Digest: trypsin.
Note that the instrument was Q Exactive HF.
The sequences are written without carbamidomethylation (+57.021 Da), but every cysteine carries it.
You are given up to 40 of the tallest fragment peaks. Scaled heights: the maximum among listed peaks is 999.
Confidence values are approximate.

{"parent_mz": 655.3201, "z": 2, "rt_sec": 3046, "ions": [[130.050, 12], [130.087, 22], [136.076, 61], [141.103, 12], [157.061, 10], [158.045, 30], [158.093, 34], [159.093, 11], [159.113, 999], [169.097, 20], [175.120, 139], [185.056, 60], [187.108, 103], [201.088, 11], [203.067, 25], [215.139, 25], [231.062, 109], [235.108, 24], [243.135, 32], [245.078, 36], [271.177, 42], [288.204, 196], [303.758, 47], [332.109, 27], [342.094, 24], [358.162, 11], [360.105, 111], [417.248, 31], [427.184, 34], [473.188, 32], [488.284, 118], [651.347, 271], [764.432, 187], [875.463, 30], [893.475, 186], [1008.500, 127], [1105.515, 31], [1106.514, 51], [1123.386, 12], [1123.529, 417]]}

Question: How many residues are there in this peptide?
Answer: Residue count: 11.

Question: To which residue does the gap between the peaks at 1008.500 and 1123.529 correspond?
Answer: Measured gap 115.029 versus residue mass 115.027: a match to aspartate (D).

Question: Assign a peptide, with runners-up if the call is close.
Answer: SVDDELYAELR
Estimated confidence: firm, 99%
Lower-ranked matches: none in contention

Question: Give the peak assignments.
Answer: 175.120 [y1 +R] | 288.204 [y2 +L] | 417.248 [y3 +E] | 488.284 [y4 +A] | 651.347 [y5 +Y] | 764.432 [y6 +L] | 893.475 [y7 +E] | 1008.500 [y8 +D] | 1123.529 [y9 +D] | 187.108 [b2 +SV] | 158.093 [y1-NH3] | 271.177 [y2-NH3] | 875.463 [y7-H2O] | 1105.515 [y9-H2O] | 169.097 [b2-H2O] | 159.113 [a2] | 201.088 [internal AE] | 203.067 [internal DD-CO] | 215.139 [internal EL-CO] | 231.062 [internal DD] | 235.108 [internal YA] | 243.135 [internal EL] | 245.078 [internal DE] | 342.094 [internal DDE-H2O] | 358.162 [internal DEL] | 360.105 [internal DDE] | 473.188 [internal DDEL] | 136.076 [Y immonium]

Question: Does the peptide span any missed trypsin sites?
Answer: No missed sites.

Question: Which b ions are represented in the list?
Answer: b2.

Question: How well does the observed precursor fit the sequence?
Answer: The calculated value is m/z 655.3172, and the resulting error is +4.5 ppm.

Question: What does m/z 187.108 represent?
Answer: The annotation at m/z 187.108 is b2, which stands for the first 2 residues (SV), charge 1+.